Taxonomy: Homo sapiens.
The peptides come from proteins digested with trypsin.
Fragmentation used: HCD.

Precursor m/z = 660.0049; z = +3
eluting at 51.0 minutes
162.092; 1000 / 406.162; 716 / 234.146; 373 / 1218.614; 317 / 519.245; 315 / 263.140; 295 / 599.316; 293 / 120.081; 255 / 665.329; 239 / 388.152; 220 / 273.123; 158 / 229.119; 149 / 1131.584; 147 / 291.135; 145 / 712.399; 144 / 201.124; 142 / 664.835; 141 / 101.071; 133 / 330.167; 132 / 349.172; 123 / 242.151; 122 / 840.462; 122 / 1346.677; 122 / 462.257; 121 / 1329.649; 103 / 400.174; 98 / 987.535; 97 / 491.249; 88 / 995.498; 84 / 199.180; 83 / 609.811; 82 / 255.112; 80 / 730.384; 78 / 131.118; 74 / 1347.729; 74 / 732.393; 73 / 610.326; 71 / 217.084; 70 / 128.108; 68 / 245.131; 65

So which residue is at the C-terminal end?
The residue is lysine (K).

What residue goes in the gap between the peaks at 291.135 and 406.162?
Here the gap is 115.027, a match for aspartate (D) with its residue mass of 115.027.

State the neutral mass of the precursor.
(m/z − 1.00728) × 3 = 1976.993 Da.

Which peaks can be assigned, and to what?
| m/z | ion |
|---|---|
| 234.15 | y2 +SK |
| 349.17 | y3 +D |
| 462.26 | y4 +L |
| 599.32 | y5 +H |
| 712.40 | y6 +L |
| 840.46 | y7 +Q |
| 987.54 | y8 +F |
| 1131.58 | y10 +GS |
| 1218.61 | y11 +S |
| 609.81 | y11++ |
| 1346.68 | y12 +Q |
| 730.38 | y13++ +I |
| 291.14 | b2 +[Acetyl]-FT |
| 406.16 | b3 +D |
| 519.25 | b4 +L |
| 1329.65 | y12-NH3 |
| 664.84 | y12-H2O++ |
| 665.33 | y12-NH3++ |
| 273.12 | b2-H2O |
| 388.15 | b3-H2O |
| 162.09 | a1 |
| 263.14 | a2 |
| 491.25 | a4 |
| 201.12 | internal DL-CO |
| 217.08 | internal TD |
| 229.12 | internal DL |
| 242.15 | internal IQ |
| 330.17 | internal TDL |
| 101.07 | imm(Q) |
| 120.08 | imm(F) |

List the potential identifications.
  [Acetyl]-FTDLIQSGSFQLHLDSK - 99%

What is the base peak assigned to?
m/z 162.092 corresponds to a1, i.e. the first residue (F), charge 1+, minus CO.

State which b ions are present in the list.
b2, b3 and b4.